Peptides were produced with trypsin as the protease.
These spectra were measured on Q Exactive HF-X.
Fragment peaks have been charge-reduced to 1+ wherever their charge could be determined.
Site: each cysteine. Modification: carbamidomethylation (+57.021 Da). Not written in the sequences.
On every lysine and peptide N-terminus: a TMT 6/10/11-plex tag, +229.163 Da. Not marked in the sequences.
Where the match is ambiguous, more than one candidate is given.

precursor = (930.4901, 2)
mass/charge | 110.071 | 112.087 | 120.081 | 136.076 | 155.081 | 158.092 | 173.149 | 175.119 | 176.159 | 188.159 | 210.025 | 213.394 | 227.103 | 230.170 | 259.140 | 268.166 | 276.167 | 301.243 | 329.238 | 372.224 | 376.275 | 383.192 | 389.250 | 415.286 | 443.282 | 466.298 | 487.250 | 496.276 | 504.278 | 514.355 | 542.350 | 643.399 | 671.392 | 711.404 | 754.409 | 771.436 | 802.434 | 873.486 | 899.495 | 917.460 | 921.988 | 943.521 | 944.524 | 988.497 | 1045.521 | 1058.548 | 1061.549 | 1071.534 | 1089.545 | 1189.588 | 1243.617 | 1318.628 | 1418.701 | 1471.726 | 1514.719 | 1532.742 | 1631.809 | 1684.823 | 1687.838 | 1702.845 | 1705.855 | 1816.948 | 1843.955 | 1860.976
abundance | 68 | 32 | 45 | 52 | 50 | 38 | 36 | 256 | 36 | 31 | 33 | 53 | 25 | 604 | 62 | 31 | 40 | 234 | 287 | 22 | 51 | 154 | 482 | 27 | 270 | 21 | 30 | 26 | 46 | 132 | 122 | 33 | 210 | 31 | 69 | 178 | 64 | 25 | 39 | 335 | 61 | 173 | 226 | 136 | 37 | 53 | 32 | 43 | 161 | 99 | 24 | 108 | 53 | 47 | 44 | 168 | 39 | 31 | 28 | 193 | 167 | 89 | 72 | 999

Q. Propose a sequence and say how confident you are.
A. VNVEMDATPGIDLTR
Probability correct: 99%

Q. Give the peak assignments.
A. 175.119 y1, 276.167 y2, 389.250 y3, 504.278 y4, 771.436 y7, 943.521 y9, 1058.548 y10, 1189.588 y11, 1318.628 y12, 329.238 b1, 443.282 b2, 542.350 b3, 671.392 b4, 802.434 b5, 917.460 b6, 988.497 b7, 1089.545 b8, 1243.617 b10, 1471.726 b12, 158.092 y1-NH3, 259.140 y2-NH3, 372.224 y3-NH3, 487.250 y4-NH3, 754.409 y7-NH3, 1514.719 y14-NH3, 1071.534 b8-H2O, 301.243 a1, 415.286 a2, 514.355 a3, 643.399 a4, 1061.549 a8, 155.081 int. PG, 268.166 int. PGI, 383.192 int. PGID, 496.276 int. PGIDL, 112.087 immonium R-NH3, 230.170 tag ion

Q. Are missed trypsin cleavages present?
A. No missed sites.